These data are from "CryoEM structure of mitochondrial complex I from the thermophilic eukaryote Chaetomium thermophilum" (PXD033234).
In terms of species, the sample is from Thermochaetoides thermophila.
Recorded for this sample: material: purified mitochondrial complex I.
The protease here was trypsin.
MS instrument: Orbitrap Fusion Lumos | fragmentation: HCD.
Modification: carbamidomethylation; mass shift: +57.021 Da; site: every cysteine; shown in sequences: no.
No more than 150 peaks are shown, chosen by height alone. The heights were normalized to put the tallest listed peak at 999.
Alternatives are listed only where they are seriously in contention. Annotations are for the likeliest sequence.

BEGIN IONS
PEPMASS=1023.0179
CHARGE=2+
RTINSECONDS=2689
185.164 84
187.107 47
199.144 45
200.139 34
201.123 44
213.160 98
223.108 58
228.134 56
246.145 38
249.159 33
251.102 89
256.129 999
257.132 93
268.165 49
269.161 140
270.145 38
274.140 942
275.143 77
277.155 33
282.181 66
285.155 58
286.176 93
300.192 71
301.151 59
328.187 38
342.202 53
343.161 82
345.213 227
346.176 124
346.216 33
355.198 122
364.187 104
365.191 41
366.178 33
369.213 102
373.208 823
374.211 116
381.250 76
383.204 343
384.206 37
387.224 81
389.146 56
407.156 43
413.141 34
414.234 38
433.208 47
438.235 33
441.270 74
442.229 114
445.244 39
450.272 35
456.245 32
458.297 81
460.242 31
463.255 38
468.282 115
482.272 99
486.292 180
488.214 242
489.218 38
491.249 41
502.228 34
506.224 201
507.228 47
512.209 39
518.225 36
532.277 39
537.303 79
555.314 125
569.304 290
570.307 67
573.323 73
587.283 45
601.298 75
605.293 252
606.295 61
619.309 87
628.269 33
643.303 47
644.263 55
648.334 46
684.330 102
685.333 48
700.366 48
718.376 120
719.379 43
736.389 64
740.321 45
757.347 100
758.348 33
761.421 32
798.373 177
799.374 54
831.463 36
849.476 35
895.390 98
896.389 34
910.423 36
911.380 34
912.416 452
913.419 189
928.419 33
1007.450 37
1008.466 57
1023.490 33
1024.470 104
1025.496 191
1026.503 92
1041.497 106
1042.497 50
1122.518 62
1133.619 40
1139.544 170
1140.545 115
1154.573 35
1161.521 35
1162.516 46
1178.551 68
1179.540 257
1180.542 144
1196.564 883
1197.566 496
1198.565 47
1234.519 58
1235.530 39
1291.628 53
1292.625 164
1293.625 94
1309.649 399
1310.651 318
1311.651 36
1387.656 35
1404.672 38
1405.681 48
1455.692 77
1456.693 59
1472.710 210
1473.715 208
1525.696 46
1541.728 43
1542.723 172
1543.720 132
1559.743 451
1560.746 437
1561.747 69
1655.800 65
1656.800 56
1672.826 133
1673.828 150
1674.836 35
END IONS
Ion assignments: int. VI-CO (185.164); int. SV (187.107); int. VV (199.144); int. NI-CO (200.139); int. IS (201.123); int. VI (213.160); int. SY-CO (223.108); int. NI (228.134); a3 (246.145); int. YL-CO (249.159); int. SY (251.102); b3-H2O (256.129); b3-H2O isotope (257.132); int. SVV-H2O (268.165); y2 (269.161); b3 (274.140); b3 isotope (275.143); int. YL (277.155); int. VIS-H2O (282.181); int. LGN (285.155); int. SVV (286.176); int. VIS (300.192); int. SVN (301.151); a4 (345.213); int. ISY-H2O (346.176); a4 isotope (346.216); b4-H2O (355.198); int. ISY (364.187); y3-H2O (365.191); y3-NH3 (366.178); b4 (373.208); b4 isotope (374.211); y3 (383.204); y3 isotope (384.206); int. SVNL (414.234); a5 (458.297); int. VISY (463.255); b5-H2O (468.282); y4 (482.272); b5 (486.292); b6-H2O (555.314); y5 (569.304); y5 isotope (570.307); b6 (573.323); y6 (684.330); y6 isotope (685.333); b7-H2O (718.376); b7-H2O isotope (719.379); b7 (736.389); y7 (798.373); y7 isotope (799.374); b8-H2O (831.463); b8 (849.476); y8-NH3 (895.390); y8-NH3 isotope (896.389); y8 (912.416); y8 isotope (913.419); y9-NH3 (1008.466); y9 (1025.496); y9 isotope (1026.503); y10-NH3 (1122.518); b11 (1133.619); y10 (1139.544); y10 isotope (1140.545); y11-H2O (1178.551); y11-NH3 (1179.540); y11-NH3 isotope (1180.542); y11 (1196.564); y11 isotope (1197.566); y11 2nd isotope (1198.565); y12-H2O (1291.628); y12-NH3 (1292.625); y12-NH3 isotope (1293.625); y12 (1309.649); y12 isotope (1310.651); y12 2nd isotope (1311.651); y13-NH3 (1455.692); y13-NH3 isotope (1456.693); y13 (1472.710); y13 isotope (1473.715); y14-H2O (1541.728); y14-NH3 (1542.723); y14-NH3 isotope (1543.720); y14 (1559.743); y14 isotope (1560.746); y14 2nd isotope (1561.747); y15-NH3 (1655.800); y15-NH3 isotope (1656.800); y15 (1672.826); y15 isotope (1673.828); y15 2nd isotope (1674.836)
Candidates, best first:
#1 SSVVISYLGNINNDSVNLH | secure
Mods: none | Elemental formula: C88H141N25O31 | Calculated monoisotopic mass: 2044.0225 Da | Error: -0.6 ppm | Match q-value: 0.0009 | Protein: NADH-ubiquinone oxidoreductase chain 3 (CTHT_m000280, G1DJ99) | Protein positions: 126-144 | Species: Chaetomium thermophilum | Observed mass: 2044.021 Da | Peptide ends: one end was not made by the enzyme | Order taken from the database: S1-V3, L18-H19